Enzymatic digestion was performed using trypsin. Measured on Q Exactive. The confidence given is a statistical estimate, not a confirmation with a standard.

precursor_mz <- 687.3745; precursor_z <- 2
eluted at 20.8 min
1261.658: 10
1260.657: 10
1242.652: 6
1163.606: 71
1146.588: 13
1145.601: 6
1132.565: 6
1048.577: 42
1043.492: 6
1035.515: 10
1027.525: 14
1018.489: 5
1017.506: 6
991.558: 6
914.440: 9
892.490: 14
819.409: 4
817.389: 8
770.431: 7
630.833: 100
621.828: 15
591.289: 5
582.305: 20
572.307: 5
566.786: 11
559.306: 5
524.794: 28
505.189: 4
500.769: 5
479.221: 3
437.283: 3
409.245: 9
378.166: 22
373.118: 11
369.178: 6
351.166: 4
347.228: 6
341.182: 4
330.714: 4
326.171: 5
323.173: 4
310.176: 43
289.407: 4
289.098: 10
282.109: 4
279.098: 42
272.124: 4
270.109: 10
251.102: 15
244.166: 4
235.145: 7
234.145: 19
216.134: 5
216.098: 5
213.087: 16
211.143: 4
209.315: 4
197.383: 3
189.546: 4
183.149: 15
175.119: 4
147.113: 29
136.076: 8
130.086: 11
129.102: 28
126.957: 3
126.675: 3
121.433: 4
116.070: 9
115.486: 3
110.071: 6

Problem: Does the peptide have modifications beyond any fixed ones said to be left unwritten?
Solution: Yes. Present: deamidation on N3.

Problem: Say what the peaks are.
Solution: 147.113 = y1 +K, 234.145 = y2 +S, 347.228 = y3 +L, 892.490 = y7, 991.558 = y8 +V, 1048.577 = y9 +G, 524.794 = y9^2+, 1163.606 = y10 +N(deam), 582.305 = y10^2+, 1260.657 = y11 +P, 630.833 = y11^2+, 211.143 = b2 +IP, 326.171 = b3 +N(deam), 1027.525 = b9, 129.102 = y1-H2O, 130.086 = y1-NH3, 216.134 = y2-H2O, 1145.601 = y10-H2O, 1146.588 = y10-NH3, 1242.652 = y11-H2O, 621.828 = y11-H2O^2+, 183.149 = a2, 213.087 = int PN(deam), 270.109 = int PN(deam)G, 272.124 = int N(deam)GV, 369.178 = int PN(deam)GV, 136.076 = imm. Y, 1261.658 = y11 13C

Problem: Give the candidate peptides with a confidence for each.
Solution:
1. IPN(deam)GVYRPELSK (99%)

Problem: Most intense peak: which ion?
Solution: m/z 630.833, ion y11^2+, the last 11 residues (PNGVYRPELSK), charge 2+.

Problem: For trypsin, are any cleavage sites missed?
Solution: None present.

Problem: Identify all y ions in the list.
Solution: y1, y2, y3, y7, y8, y9, y10 and y11.